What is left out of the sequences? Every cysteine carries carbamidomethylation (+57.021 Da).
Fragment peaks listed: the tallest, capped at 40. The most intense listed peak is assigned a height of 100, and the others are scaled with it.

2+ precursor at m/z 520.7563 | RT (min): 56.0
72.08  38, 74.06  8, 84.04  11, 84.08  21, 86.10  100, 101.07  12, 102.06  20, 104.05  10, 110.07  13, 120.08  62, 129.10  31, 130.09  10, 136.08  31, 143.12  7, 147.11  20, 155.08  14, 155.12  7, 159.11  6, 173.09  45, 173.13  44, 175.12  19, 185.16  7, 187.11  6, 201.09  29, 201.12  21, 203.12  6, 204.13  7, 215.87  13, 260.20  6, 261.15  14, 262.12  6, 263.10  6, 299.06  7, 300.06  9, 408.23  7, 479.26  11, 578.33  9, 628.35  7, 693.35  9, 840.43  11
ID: AEFDVAFNK
Certainty: 99%
Runners-up: none
Precursor mass error: +0.6 ppm
Matched intensity: 48%
Backbone bonds with an ion: 7 of 8
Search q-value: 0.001
Neutral mass: 1039.498 Da
Order taken from the database: A1-E2
Labelled peaks: y1 (147.11), y2 (261.15), y3 (408.23), y4 (479.26), y5 (578.33), y6 (693.35), y7 (840.43), b2 (201.09), y1-H2O (129.10), y1-NH3 (130.09), a2 (173.09), V immonium (72.08), E-H2O immonium (84.04), K-NH3 immonium (84.08), E immonium (102.06), F immonium (120.08)

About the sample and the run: Digest: trypsin. Spectra were recorded on Q Exactive HF-X using HCD fragmentation.